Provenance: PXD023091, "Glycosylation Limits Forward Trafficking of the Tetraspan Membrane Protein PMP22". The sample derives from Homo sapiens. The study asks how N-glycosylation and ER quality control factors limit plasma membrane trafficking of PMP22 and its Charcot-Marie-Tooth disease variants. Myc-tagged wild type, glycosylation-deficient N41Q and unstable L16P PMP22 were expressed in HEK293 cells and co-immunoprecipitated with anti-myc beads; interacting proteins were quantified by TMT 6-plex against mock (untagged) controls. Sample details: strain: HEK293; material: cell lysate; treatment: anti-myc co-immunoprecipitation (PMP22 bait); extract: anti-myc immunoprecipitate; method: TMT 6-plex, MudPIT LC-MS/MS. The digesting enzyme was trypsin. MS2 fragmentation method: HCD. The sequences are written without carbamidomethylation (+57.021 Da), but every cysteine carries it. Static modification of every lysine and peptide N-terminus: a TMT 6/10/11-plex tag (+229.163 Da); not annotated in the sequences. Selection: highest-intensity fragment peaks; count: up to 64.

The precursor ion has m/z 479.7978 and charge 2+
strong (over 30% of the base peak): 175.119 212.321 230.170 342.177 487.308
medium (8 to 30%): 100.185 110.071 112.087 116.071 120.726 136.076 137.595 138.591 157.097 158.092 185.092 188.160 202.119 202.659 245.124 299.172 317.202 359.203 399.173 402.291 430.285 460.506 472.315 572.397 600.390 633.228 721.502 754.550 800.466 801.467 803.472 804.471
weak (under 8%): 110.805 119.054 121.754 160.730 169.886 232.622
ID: SLGIPSR
Match confidence: 80%
Lower-ranked matches: other (20%)
Annotation: 487.31 is b3, 175.12 is y1, 230.17 is intact tag, 342.18 is y3-NH3, 317.20 is b1, 572.40 is a4, 245.12 is y2-NH3, 600.39 is b4, 359.20 is y3, 158.09 is y1-NH3, 430.29 is b2, 402.29 is a2, 112.09 is imm R-NH3, 185.09 is internal PS, 157.10 is internal PS-CO